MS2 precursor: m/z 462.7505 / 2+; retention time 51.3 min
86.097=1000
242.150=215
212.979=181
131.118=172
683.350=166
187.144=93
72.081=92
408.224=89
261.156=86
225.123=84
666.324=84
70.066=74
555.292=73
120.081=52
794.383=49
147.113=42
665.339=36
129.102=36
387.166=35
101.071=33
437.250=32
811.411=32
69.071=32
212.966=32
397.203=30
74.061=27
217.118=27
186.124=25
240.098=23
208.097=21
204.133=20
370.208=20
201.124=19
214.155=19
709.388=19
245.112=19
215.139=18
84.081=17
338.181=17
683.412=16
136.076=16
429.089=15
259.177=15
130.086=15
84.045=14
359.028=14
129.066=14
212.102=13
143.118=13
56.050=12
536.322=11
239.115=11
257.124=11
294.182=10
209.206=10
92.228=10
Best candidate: IQQFFGGK [99%]
Calculated monoisotopic mass: 923.4865 Da
Matched intensity: 65%
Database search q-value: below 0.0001
Marked peaks: 147.113 (y1), 204.133 (y2), 261.156 (y3), 408.224 (y4), 555.292 (y5), 683.350 (y6), 811.411 (y7), 242.150 (b2), 370.208 (b3), 129.102 (y1-H2O), 130.086 (y1-NH3), 186.124 (y2-H2O), 666.324 (y6-NH3), 794.383 (y7-NH3), 225.123 (b2-NH3), 214.155 (a2), 257.124 (int QQ), 84.045 (imm(Q-NH3)), 84.081 (imm(K-NH3)), 86.097 (imm(L/I)), 101.071 (imm(Q)), 120.081 (imm(F))

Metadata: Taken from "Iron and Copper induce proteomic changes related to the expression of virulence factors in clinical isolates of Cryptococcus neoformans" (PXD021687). The sample analysed here came from Cryptococcus neoformans VNI. Cleavage enzyme: trypsin. The data come from Q Exactive HF.